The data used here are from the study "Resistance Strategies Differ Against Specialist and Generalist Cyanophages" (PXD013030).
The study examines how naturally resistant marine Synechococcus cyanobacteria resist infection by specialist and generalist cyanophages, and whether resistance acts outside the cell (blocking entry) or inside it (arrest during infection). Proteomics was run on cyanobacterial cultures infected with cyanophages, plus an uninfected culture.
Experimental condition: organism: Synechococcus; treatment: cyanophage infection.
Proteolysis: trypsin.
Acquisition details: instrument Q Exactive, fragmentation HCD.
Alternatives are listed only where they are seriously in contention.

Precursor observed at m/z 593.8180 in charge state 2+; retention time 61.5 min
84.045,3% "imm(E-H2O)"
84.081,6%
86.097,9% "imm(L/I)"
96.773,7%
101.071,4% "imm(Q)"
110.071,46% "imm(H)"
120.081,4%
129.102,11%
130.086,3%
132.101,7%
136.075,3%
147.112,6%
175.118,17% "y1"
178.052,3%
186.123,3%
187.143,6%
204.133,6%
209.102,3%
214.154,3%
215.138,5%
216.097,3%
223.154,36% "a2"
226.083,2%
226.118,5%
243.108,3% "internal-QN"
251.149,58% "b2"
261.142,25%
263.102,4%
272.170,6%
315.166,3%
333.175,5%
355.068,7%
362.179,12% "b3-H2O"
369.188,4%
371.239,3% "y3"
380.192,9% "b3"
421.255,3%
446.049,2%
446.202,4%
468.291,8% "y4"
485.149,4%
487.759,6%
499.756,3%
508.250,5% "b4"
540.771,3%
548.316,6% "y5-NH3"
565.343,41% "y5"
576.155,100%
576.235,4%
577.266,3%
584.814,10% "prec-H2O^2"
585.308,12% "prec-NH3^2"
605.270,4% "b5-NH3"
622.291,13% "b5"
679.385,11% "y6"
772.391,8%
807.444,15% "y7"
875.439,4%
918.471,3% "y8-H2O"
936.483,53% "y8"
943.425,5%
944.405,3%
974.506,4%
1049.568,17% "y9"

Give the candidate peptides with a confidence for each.
1. HLEQNPPPVR - 99%